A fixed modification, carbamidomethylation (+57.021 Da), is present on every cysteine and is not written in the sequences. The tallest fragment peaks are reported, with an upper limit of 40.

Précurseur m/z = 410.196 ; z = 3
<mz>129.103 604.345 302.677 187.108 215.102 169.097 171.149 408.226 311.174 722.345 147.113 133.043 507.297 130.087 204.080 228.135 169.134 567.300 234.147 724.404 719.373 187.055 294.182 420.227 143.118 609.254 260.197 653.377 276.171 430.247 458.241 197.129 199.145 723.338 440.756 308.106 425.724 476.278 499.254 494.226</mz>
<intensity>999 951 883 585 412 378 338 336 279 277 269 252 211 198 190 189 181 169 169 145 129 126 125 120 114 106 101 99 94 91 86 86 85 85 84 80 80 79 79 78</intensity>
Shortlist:
1) CAFKIDEMSK (prob. 99%)
PTMs: only the fixed ones
Elemental formula: C52H85N13O17S2
Theoretical neutral mass: 1227.5628 Da
Share of listed intensity explained: 29%
Bond coverage: 7 of 9
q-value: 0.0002
Measured neutral mass: 1227.566 Da
Order taken from the database: C1-A2, E7-M8
Fragment annotation: 129.103 is y1-H2O, 130.087 is y1-NH3, 133.043 is a1, 147.113 is y1, 204.080 is a2, 234.147 is y2, 425.724 is y7^2, 494.226 is y4, 499.254 is y8^2, 609.254 is y5, 722.345 is y6
Probable co-eluting peptide: VDPVNFK, 2+, precursor 409.73. Ions: 215.102 is b2, 294.182 is y2, 408.226 is y3, 507.297 is y4, 604.345 is y5, 719.373 is y6

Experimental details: Digestion of the proteins employed trypsin. Tandem mass spectra were obtained by HCD.